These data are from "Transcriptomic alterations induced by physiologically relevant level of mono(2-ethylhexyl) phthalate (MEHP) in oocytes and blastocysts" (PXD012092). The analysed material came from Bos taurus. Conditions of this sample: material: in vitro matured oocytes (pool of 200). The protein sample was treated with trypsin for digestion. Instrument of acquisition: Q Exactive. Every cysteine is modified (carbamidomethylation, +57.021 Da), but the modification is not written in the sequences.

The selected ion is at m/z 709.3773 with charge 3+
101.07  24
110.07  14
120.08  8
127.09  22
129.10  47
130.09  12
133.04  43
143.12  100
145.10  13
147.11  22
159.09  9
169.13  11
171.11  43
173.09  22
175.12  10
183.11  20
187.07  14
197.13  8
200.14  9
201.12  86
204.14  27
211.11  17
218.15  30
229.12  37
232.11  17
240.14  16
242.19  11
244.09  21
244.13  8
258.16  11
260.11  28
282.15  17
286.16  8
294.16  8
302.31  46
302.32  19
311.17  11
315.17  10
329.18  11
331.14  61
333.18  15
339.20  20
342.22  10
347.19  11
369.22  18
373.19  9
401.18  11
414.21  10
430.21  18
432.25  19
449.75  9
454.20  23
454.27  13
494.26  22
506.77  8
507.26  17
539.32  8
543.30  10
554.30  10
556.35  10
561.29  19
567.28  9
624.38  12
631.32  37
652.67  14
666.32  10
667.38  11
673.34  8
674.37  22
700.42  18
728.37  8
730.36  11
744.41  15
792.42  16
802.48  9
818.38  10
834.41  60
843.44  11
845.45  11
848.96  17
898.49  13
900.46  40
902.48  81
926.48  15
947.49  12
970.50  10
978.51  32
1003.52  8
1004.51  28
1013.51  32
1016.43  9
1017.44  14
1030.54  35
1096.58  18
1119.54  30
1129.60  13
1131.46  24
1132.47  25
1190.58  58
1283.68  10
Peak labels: imm(Q) at 101.07 | imm(H) at 110.07 | imm(F) at 120.08 | y1-H2O at 129.10 | y1-NH3 at 130.09 | imm(C(cam)) at 133.04 | a2 at 143.12 | y1 at 147.11 | int. PV-CO at 169.13 | b2 at 171.11 | int. PV at 197.13 | y2-H2O at 200.14 | y2-NH3 at 201.12 | y2 at 218.15 | int. VC-CO at 232.11 | int. LK at 242.19 | int. VC at 260.11 | y3-H2O at 329.18 | b3 at 331.14 | y3 at 347.19 | int. CVL at 373.19 | b4 at 430.21 | y4 at 494.26 | y9-H2O 2+ at 506.77 | y9-NH3 2+ at 507.26 | b5 at 543.30 | y5 at 631.32 | y18 3+ at 652.67 | y14 2+ at 728.37 | y6 at 744.41 | y15 2+ at 792.42 | b8 at 843.44 | y7 at 845.45 | y16 2+ at 848.96 | y17 2+ at 898.49 | b9 at 900.46 | y8 at 902.48 | y18 2+ at 978.51 | y9-NH3 at 1013.51 | y9 at 1030.54 | b11 at 1096.58 | y10 at 1129.60 | y12 at 1283.68
Hits:
  AVCVLKGDGPVQGTIHFEAK | very strong
Cleavages seen: 17 of 19; Order not shown by the fragments: A1-V2, G7-D8